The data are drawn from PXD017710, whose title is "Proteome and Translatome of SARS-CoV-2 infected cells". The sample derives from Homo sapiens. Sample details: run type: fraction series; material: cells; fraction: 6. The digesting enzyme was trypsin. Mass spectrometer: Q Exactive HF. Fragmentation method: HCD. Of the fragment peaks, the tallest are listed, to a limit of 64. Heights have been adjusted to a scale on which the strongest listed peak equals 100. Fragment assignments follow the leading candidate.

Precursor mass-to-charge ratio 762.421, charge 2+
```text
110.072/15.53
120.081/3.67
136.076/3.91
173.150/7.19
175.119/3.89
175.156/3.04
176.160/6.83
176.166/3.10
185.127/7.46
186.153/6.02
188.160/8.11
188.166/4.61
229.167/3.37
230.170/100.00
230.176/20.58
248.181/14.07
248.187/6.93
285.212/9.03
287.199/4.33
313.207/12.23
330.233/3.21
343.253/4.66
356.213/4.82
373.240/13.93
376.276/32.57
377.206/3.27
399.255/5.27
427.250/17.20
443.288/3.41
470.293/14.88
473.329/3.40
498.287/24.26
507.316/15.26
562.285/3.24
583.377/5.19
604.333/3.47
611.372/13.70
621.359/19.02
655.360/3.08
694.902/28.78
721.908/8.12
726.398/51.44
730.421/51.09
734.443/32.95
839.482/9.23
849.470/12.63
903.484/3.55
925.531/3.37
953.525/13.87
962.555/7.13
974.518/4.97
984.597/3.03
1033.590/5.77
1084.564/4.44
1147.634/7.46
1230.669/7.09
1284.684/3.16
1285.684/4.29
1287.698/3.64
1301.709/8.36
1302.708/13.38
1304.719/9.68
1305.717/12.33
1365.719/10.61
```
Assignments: {"y1": 376.276, "y2": 507.316, "y3": 621.359, "y4": 734.443, "y5": 849.470, "y6": 962.555, "y7": 1033.590, "y8": 1147.634, "b1": 377.206, "b3": 562.285, "b6": 903.484, "y3-NH3": 604.333, "b2-CH4SO": 427.250, "b3-CH4SO": 498.287, "b4-CH4SO": 611.372, "b5-CH4SO": 726.398, "b6-CH4SO": 839.482, "b7-CH4SO": 953.525, "b8-CH4SO": 1084.564, "precursor-CH4SO++": 730.421, "cleaved tag": 230.170}
Rank 1: (+229.16)-M(+15.99)NALDLNMK(+229.16)
Confidence: 0.99
Modified residues: a TMT 6/10/11-plex tag on the N-terminus, oxidation on M1 and a TMT 6/10/11-plex tag on K9
Molecular formula: C59[13C]8H116N14[15N]2O19S2
Matched intensity: 57%
Bond coverage: 8 of 8
Neutral mass: 1522.827 Da